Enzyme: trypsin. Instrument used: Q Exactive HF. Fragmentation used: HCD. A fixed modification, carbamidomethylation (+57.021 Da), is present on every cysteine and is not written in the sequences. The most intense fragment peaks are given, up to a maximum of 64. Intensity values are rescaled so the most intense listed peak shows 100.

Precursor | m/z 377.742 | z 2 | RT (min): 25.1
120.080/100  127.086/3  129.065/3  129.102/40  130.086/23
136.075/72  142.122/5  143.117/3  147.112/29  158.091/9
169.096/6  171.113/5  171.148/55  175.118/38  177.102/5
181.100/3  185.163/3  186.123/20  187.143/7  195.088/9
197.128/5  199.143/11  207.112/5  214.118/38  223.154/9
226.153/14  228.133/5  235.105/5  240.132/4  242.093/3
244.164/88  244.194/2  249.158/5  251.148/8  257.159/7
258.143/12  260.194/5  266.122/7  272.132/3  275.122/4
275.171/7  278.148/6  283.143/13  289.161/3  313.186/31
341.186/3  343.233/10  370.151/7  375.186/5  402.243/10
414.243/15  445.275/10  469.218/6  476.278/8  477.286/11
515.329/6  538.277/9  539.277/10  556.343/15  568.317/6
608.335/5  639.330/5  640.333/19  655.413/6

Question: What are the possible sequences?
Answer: VVNVVPK (0.99)

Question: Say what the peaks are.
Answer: 129.102 is y1-H2O, 130.086 is y1-NH3, 147.112 is y1, 171.148 is a2, 199.143 is b2, 226.153 is y2-H2O, 244.164 is y2, 313.186 is b3, 343.233 is y3, 556.343 is y5, 655.413 is y6

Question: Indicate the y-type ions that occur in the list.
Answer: y1, y2, y3, y5 and y6.

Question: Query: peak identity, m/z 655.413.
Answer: The signal at m/z 655.413 is annotated y6: the last 6 residues (VNVVPK), charge 1+.